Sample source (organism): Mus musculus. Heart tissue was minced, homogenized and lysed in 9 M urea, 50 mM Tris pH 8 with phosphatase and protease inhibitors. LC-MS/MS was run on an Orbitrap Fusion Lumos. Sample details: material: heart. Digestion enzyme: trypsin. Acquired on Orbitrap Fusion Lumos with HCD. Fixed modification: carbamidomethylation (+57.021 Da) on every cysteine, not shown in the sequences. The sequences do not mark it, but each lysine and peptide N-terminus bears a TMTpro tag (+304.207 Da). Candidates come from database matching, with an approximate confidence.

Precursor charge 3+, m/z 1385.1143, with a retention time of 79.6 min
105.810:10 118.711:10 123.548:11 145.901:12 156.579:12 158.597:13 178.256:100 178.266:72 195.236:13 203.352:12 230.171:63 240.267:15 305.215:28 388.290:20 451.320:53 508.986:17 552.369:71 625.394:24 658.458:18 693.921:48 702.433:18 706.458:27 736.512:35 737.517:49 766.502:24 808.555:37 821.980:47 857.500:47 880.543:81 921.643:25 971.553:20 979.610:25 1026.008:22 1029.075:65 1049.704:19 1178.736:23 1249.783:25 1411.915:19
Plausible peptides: {"KALQEAHQQALDDLQAEEDKVNTLTK": "secure, 99%"}
Mods: only the fixed ones
Formula: C156[13C]28H306N40[15N]8O58
Intensity explained: 62%
Observed mass: 4152.321 Da
Order taken from the database: L11-D12, L14-D19, T23-L24
Labelled peaks: 880.543 -> y5, 552.369 -> y2, 1029.075 -> b13^2+, 451.320 -> y1, 737.517 -> b1, 693.921 -> b7^2+, 821.980 -> b9^2+, 857.500 -> b10^2+, 808.555 -> b2, 305.215 -> intact tag, 706.458 -> y7^2+, 979.610 -> y6, 1249.783 -> b6, 921.643 -> b3, 625.394 -> b6^2+, 766.502 -> y4, 1178.736 -> b5, 971.553 -> b12^2+, 1049.704 -> b4, 1411.915 -> y7